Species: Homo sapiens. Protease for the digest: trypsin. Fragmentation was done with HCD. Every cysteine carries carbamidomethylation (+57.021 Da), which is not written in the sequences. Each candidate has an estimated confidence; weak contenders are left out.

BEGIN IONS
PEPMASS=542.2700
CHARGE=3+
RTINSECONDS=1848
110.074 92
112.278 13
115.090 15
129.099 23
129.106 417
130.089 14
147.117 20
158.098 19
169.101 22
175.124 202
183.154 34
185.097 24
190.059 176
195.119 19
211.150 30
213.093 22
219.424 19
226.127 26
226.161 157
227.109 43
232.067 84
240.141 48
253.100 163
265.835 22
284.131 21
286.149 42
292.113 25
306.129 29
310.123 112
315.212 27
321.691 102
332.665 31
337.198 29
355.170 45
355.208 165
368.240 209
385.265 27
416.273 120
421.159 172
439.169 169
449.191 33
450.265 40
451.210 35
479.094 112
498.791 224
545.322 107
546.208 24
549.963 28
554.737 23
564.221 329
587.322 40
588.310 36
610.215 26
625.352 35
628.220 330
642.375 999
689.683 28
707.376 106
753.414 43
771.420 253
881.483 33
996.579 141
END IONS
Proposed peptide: [Carbamyl]-MMEPPKPEPELQR
Chance of being right: 0.60
Other contenders: KNINCSIEESFQR (0.10)
Measured neutral mass: 1623.788 Da
Fragment annotation (top candidate): 286.149 y2-NH3; 587.322 y10-NH3++